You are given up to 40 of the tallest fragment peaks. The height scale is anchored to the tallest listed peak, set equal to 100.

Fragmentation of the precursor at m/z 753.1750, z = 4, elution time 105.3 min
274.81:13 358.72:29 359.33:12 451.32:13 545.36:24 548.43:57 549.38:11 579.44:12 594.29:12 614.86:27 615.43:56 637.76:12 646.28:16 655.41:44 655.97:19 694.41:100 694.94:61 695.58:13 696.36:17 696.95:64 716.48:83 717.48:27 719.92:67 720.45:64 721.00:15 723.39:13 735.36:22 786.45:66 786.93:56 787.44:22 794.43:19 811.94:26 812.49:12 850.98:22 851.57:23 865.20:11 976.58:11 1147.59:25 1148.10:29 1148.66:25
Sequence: (tmtpro)-GTVDEGLLGQLLAEPYYGLPAPK(tmtpro) (90%)
Bonds covered: 7 of 22 | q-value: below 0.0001 | Protein: Anhydro-N-acetylmuramic acid kinase (anmK, A0A291QKE1) | Taxon: Streptomyces formicae | Residues the ladder does not order: G1-L7, L8-L11, L12-A13, P15-L19, P20-A21
Assignments: 274.81 (y2 2+), 358.72 (y4 2+), 451.32 (y1), 545.36 (b8 2+ or b3-NH3), 548.43 (y2), 549.38 (y2 M+1), 655.41 (y9 2+), 694.41 (b11 2+), 716.48 (y4), 717.48 (y4 M+1), 719.92 (y10 2+), 786.45 (b13 2+), 811.94 (y12 2+), 850.98 (b14 2+), 976.58 (b7), 1148.10 (b19 2+)

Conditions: Organism(s): Streptomyces formicae. The proteins were cleaved with trypsin. Fragmentation by CID; spectra measured on Orbitrap Eclipse. The fragment scans are low resolution (about ±0.5 m/z).